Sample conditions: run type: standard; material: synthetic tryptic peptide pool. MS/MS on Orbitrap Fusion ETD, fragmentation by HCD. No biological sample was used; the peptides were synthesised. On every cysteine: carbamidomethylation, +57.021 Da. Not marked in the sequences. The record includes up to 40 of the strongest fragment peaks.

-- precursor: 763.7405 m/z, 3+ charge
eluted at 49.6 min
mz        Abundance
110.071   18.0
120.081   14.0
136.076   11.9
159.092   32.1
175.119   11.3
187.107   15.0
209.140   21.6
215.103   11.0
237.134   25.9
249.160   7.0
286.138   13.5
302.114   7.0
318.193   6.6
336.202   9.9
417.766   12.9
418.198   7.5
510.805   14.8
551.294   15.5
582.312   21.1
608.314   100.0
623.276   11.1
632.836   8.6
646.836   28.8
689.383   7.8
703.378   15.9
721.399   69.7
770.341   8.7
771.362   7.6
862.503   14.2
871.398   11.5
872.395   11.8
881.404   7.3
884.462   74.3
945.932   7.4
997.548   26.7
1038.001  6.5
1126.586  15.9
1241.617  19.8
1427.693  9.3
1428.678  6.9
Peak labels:
110.071 immonium H
120.081 immonium F
136.076 immonium Y
159.092 immonium W
175.119 y1
209.140 a2
237.134 b2
286.138 N(deam)GL internal
302.114 WD internal
318.193 b3-H2O
336.202 b3
551.294 y4
582.312 b10(2+)
608.314 y5
646.836 b11(2+)
703.378 b12(2+)
721.399 y6
884.462 y7
997.548 y8
1126.586 y9
1241.617 y10
1427.693 y11
1428.678 y11+i
Peptide: HVVKN(deam)GLLWDELYIGFQTR
Confidence: fairly high, 95%
Lower-ranked matches: n/a
Mods: deamidation on N5
Elemental formula: C107H161N27O29
Mass error: +1.9 ppm
Explained intensity: 77%
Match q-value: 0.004
Neutral mass: 2288.200 Da
Order not fixed by the main ion series: H1-V2, K4-L8, F16-T18